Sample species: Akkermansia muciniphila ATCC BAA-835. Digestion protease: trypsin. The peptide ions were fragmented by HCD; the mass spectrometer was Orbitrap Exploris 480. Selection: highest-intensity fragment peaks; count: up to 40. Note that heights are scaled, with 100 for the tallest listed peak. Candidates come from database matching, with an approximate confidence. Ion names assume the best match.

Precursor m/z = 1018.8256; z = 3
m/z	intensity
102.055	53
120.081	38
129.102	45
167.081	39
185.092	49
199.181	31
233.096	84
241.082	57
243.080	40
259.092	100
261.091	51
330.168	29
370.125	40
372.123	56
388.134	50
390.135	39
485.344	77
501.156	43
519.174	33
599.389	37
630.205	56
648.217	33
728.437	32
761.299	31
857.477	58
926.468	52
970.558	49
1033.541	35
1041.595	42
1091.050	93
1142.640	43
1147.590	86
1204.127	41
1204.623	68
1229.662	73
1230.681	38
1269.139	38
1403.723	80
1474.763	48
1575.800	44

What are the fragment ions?
259.092 int EE, 1091.050 y19++, 1147.590 y20++, 233.096 a2, 1403.723 y12, 485.344 y4, 1229.662 y11, 1204.623 y21++ isotope, 857.477 y7, 241.082 int EE-H2O, 630.205 b5-H2O, 372.123 b3-H2O, 102.055 a1, 926.468 y16++, 261.091 b2, 388.134 int EEE, 970.558 y8, 1474.763 y13, 129.102 y1-H2O, 1575.800 y14, 501.156 b4-H2O, 1142.640 y10, 1041.595 y9, 1204.127 y21++, 370.125 int EEE-H2O, 243.080 b2-H2O, 390.135 b3, 120.081 F immonium, 599.389 y5, 1033.541 y18++, 648.217 b5, 519.174 b4, 728.437 y6, 761.299 b6, 330.168 int LDT

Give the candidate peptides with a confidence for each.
{"EMEEELLDTLFETAC[+71.0371]STALEENPKLK": "very likely, 90%"}

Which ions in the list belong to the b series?
b2, b3, b4, b5 and b6.

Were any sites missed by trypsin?
1 in total, after K24.

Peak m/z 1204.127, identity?
The ion at m/z 1204.127 is y21++, corresponding to the last 21 residues (LLDTLFETACSTALEENPKLK), charge 2+.